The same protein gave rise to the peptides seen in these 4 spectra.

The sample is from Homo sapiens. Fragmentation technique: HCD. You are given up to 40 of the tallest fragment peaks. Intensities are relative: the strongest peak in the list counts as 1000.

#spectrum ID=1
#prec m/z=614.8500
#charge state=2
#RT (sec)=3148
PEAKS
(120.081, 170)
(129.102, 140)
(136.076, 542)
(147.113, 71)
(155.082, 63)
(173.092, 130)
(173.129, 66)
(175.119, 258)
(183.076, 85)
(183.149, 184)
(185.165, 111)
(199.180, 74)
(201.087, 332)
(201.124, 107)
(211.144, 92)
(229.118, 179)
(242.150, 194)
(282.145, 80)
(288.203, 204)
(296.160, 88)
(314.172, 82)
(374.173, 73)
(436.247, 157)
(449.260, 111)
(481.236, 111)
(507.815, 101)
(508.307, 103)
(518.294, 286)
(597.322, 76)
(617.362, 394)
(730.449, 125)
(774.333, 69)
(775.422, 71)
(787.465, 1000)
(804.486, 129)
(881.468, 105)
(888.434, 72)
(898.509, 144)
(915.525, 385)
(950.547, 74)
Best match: EALQGLVTELR 99%
Fragment ions: 173.092 a2 | 173.129 internal-VT-CO | 175.119 y1 | 183.076 b2-H2O | 201.087 b2 | 201.124 internal-VT | 242.150 internal-LQ | 288.203 y2 | 296.160 b3-H2O | 314.172 b3 | 449.260 y8-H2O++ | 481.236 b5-H2O | 518.294 y4 | 617.362 y5 | 730.449 y6 | 787.465 y7 | 898.509 y8-NH3 | 915.525 y8

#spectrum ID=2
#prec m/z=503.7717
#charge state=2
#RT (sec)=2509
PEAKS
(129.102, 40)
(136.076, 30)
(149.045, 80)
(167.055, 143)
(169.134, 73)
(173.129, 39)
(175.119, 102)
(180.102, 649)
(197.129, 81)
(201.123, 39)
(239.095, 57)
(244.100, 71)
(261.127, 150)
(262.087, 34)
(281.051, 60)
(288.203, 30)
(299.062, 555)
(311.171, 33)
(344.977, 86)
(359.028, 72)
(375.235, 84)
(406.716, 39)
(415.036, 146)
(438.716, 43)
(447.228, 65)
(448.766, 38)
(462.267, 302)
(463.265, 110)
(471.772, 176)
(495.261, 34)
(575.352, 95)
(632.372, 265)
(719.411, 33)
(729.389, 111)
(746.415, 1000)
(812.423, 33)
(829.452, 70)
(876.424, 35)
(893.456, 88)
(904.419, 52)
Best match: LM(ox)NGLSSLR 99%
Fragment ions: 173.129 internal-LS-CO | 175.119 y1 | 197.129 b2-CH4SO | 201.123 internal-LS | 261.127 b2 | 262.087 internal-M(ox)N | 288.203 y2 | 311.171 b3-CH4SO | 375.235 y3 | 438.716 y8-NH3++ | 447.228 y8++ | 462.267 y4 | 471.772 parent-CH4SO++ | 495.261 parent-NH3++ | 575.352 y5 | 632.372 y6 | 729.389 y7-NH3 | 746.415 y7 | 829.452 y8-CH4SO | 876.424 y8-NH3 | 893.456 y8

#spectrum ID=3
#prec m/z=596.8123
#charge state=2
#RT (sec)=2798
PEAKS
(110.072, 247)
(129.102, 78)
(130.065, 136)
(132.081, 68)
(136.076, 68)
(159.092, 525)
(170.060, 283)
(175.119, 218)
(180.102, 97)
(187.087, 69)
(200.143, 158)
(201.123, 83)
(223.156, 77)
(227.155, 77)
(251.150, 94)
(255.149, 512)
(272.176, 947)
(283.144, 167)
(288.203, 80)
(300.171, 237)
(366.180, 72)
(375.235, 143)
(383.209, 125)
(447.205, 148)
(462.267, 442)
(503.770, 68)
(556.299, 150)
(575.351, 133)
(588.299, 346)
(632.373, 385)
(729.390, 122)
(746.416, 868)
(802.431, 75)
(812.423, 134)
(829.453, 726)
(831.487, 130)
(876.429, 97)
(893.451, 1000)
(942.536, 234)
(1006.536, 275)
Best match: WLM(ox)NGLSSLR 99%
Fragment ions: 159.092 Imm-W | 175.119 y1 | 201.123 internal-LS | 272.176 a2 | 288.203 y2 | 300.171 b2 | 375.235 y3 | 383.209 b3-CH4SO | 447.205 b3 | 462.267 y4 | 503.770 y9++ | 575.351 y5 | 588.299 parent-NH3++ | 632.373 y6 | 729.390 y7-NH3 | 746.416 y7 | 829.453 y8-CH4SO | 876.429 y8-NH3 | 893.451 y8 | 942.536 y9-CH4SO | 1006.536 y9

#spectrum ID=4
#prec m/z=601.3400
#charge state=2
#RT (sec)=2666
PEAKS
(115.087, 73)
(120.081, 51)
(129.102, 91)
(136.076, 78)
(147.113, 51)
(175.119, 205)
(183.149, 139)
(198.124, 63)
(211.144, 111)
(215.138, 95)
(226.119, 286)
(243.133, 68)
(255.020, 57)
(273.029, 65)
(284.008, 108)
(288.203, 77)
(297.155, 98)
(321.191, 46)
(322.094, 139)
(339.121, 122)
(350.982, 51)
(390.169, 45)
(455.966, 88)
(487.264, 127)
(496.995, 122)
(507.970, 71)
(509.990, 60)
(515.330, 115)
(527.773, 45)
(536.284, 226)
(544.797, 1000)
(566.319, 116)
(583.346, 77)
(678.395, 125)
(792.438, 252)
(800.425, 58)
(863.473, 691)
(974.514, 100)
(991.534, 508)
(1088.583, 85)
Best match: LPQANYNLLR 99%
Fragment ions: 136.076 Imm-Y | 175.119 y1 | 183.149 a2 | 198.124 internal-PQ-CO | 211.144 b2 | 226.119 internal-PQ | 288.203 y2 | 297.155 internal-PQA | 321.191 b3-H2O | 515.330 y4 | 536.284 y9-NH3++ | 544.797 y9++ | 678.395 y5 | 792.438 y6 | 863.473 y7 | 974.514 y8-NH3 | 991.534 y8 | 1088.583 y9

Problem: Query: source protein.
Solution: Rho GTPase-activating protein 22 (ARHGAP22, Q7Z5H3).

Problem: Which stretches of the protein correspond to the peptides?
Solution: LPQANYNLLR (276-285), WLMNGLSSLR (460-469), LMNGLSSLR (461-469), EALQGLVTELR (597-607).

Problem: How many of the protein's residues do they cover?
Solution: Coverage: 31 of 698 residues, 4%.